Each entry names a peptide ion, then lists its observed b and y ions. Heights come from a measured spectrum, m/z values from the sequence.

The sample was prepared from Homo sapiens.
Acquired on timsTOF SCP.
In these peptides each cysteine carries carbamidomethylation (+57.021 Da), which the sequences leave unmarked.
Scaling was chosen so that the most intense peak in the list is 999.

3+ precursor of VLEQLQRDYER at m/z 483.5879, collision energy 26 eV
304.162	378	y2+
433.709	483	y6++
467.225	521	y3+
490.251	531	y7++
491.769	435	b8++
554.281	946	y8++
582.252	397	y4+
618.802	999	y9++
675.344	683	y10++

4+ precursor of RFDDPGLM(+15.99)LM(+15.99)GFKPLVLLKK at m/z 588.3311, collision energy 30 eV
534.231	725	b4+
600.444	963	y5+
688.305	107	b6+
701.946	868	y12++
775.464	226	y13++
801.389	999	b7+
948.424	856	b8+

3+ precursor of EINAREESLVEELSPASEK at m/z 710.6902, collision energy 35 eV
276.155	255	y2+
363.187	970	y3+
421.704	593	b7++
434.225	333	y4+
465.220	539	b8++
495.243	583	y9++
521.762	656	b9++
531.277	994	y5+
544.777	622	y10++
571.296	607	b10++
584.315	215	b5+
618.309	700	y6+
635.817	823	b11++
700.339	372	b12++
709.357	460	y13++
731.393	583	y7+
800.397	411	b14++
842.400	401	b7+
860.436	999	y8+
887.447	485	y16++
929.432	269	b8+
944.468	808	y17++
989.479	519	y9+
1042.516	411	b9+
1141.585	372	b10+
1201.631	230	y11+
1270.627	127	b11+
1399.670	206	b12+

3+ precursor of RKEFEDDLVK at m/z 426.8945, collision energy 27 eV
246.181	429	y2+
285.203	405	b2+
403.196	351	b6++
414.246	702	b3+
460.709	999	b7++
474.292	165	y4+
517.251	412	b8++
561.314	118	b4+
589.319	233	y5+
690.357	523	b5+
718.362	152	y6+
805.384	203	b6+
920.411	250	b7+
1033.495	321	b8+

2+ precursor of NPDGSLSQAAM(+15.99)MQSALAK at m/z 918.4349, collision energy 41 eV
489.303	676	y5+
584.267	717	b6+
617.362	717	y6+
671.299	737	b7+
748.402	616	y7+
870.395	999	b9+
895.438	878	y8+
941.432	555	b10+
1037.512	585	y10+
1252.602	565	y12+

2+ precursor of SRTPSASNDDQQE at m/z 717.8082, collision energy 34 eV
276.119	819	y2+
345.188	383	b3+
529.273	572	b5+
600.310	999	b6+
687.342	393	b7+
801.385	315	b8+
835.306	262	y7+
906.344	184	y8+
916.412	417	b9+
1031.439	320	b10+
1159.497	184	b11+
1191.476	286	y11+

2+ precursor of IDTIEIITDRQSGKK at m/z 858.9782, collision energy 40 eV
330.166	503	b3+
443.250	218	b4+
572.293	999	b5+
685.377	596	b6+
703.421	357	y6+
798.461	357	b7+
1032.580	589	y9+
1145.664	278	y10+
1442.749	549	b13+

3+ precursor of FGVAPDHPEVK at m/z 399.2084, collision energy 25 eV
246.181	502	y2+
304.166	681	b3+
375.203	603	b4+
411.201	999	b8++
411.211	463	y7++
446.730	977	y8++
472.277	486	y4+
609.336	597	y5+
724.362	820	y6+
821.394	329	b8+
821.415	340	y7+
892.452	441	y8+